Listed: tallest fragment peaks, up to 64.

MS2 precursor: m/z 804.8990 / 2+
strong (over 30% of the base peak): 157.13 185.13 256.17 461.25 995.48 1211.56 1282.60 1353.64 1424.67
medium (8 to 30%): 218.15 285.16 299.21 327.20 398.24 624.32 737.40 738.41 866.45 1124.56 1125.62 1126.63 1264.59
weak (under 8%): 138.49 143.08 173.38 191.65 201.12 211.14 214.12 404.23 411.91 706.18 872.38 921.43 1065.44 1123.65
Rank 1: AIAAASEQ(deam)ELYGWAK, 99%
PTMs: deamidation on Q8
Elemental formula: C73H109N17O24
Matched intensity: 80%
Cleavages seen: 11 of 14
Taxon: Ferrimicrobium acidiphilum
Stretches of unproven order: A1-I2, S6-E7, A14-K15
Labelled peaks:
* 218.15 = y2
* 404.23 = y3
* 461.25 = y4
* 624.32 = y5
* 737.40 = y6
* 866.45 = y7
* 995.48 = y8
* 1211.56 = y10
* 1282.60 = y11
* 1353.64 = y12
* 1424.67 = y13
* 185.13 = b2
* 256.17 = b3
* 327.20 = b4
* 398.24 = b5
* 201.12 = y2-17
* 1264.59 = y11-18
* 157.13 = a2
* 299.21 = a4
* 143.08 = internal AA
* 214.12 = internal AAA

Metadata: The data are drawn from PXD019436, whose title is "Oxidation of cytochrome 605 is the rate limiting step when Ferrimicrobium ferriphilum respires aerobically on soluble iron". This one is from Ferrimicrobium acidiphilum DSM 19497. The sample: strain: DSM 19497; material: cells. Proteins were cut into peptides with trypsin. Mass spectrometer: Orbitrap Fusion. Fragmentation method: HCD.